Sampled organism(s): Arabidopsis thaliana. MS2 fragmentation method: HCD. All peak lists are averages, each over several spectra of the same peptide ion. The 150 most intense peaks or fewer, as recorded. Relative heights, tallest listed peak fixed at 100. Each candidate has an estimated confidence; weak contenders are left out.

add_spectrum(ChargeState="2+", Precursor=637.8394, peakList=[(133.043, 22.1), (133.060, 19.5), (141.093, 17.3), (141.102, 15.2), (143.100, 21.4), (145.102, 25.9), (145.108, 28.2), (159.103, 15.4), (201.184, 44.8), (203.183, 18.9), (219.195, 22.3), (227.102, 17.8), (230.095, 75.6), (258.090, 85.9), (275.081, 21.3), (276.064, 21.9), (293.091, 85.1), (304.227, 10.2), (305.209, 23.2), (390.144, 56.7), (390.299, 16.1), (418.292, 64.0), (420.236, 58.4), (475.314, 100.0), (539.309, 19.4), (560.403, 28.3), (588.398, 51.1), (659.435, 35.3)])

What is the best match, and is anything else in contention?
{"(itraq8)-IGIAPEPC(cam)N": "confident"}

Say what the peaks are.
133.043: immonium C(cam)
133.060: y1
227.102: internal PE
230.095: internal PC(cam)-CO
258.090: internal PC(cam)
275.081: y2-H2O
276.064: y2-NH3
293.091: y2
305.209: whole tag
390.144: y3
390.299: a1
418.292: b1
475.314: b2
560.403: a3
588.398: b3
659.435: b4